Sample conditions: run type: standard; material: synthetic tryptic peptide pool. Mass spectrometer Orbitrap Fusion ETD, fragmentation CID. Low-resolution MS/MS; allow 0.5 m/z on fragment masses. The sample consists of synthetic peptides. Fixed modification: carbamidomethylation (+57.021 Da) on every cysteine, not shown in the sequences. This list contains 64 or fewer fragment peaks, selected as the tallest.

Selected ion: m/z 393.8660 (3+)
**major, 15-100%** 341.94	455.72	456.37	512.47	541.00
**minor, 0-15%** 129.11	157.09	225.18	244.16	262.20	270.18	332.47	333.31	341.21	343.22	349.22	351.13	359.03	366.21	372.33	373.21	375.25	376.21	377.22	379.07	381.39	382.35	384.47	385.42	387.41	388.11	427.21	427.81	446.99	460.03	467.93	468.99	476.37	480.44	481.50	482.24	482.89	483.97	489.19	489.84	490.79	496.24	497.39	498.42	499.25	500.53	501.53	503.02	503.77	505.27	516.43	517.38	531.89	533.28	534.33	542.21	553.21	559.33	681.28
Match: VGIGGDQGPHDK (confidence 0.99)
Error: +6.9 ppm | Backbone bonds with an ion: 8 of 11 | Neutral mass: 1178.576 Da | Specificity: one end was not made by the enzyme
Interpreted peaks: 157.09: b2+ | 262.20: y2+ | 270.18: b3+ | 332.47: y6-H2O++ or y6-NH3++ | 384.47: b5+ | 455.72: y9++ | 496.24: y4+ | 499.25: b6+ | 512.47: y10++ | 541.00: y11++ | 553.21: y5+ | 681.28: y6+